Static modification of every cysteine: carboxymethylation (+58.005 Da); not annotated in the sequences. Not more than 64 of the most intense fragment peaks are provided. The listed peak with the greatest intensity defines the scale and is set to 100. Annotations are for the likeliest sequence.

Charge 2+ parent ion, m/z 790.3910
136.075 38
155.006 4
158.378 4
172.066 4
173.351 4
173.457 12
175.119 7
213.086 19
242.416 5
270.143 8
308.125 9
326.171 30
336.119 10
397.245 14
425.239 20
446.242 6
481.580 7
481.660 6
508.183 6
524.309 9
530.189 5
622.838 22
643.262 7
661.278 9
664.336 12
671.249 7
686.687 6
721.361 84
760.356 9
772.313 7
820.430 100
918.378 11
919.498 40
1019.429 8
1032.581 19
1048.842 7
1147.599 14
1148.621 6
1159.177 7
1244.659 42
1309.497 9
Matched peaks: {"y1": 175.119, "y6": 664.336, "y7": 721.361, "y8": 820.430, "y9": 919.498, "y10": 1032.581, "y11": 1147.599, "y12": 1244.659, "y12++": 622.838, "b3": 336.119, "b6": 661.278, "b7": 760.356, "b5-H2O": 530.189, "a3": 308.125, "int PD": 213.086, "int PDL": 326.171, "int PDLV": 425.239, "int PDLVV": 524.309, "immonium Y": 136.075}
Peptide matches: {"N(deam)GYPDLVVGAFGVDR": "very high, 98%"}
PTMs: deamidation on N1
Molecular formula: C71H106N18O23
Theoretical neutral mass: 1578.7678 Da
Precursor error: -0.2 ppm
Cleavages seen: 8 of 14
Source protein: Integrin alpha-V (Itgav, P43406)
Protein positions: 447-461
Measured neutral mass: 1578.767 Da
Order not shown by the fragments: N1-Y3, A10-D14

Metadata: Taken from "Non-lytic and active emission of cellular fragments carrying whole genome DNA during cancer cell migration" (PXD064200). Species sampled: Mus musculus. Proteins were cut into peptides with trypsin. Instrument of acquisition: Orbitrap Fusion.